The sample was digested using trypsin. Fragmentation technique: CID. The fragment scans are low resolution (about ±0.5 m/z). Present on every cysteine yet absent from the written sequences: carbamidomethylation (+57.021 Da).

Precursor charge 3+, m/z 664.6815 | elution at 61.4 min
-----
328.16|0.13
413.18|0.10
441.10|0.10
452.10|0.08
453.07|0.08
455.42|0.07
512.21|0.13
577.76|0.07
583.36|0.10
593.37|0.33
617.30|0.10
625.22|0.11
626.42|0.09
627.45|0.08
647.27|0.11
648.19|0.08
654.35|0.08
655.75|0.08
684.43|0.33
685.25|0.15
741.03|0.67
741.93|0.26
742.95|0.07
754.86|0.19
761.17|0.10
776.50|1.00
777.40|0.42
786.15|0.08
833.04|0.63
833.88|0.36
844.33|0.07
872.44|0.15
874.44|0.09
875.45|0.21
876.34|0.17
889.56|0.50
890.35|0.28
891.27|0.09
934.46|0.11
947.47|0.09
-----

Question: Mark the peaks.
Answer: 328.16 b_3, 441.10 b_4, 512.21 b_5, 577.76 y_9^2, 593.37 y_15^3, 625.22 b_6, 684.43 y_11^2, 741.03 y_12^2, 754.86 b_14-H2O^2, 776.50 y_13^2, 833.04 y_14^2, 889.56 y_15^2, 947.47 y_16^2

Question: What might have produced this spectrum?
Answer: VDILAINVDDEELSYKR
Probability correct: 99%
Competing matches: none

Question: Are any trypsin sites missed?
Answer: 1, located after K16.

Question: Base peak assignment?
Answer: What appears at m/z 776.50 is y_13^2, namely the last 13 residues (AINVDDEELSYKR), charge 2+.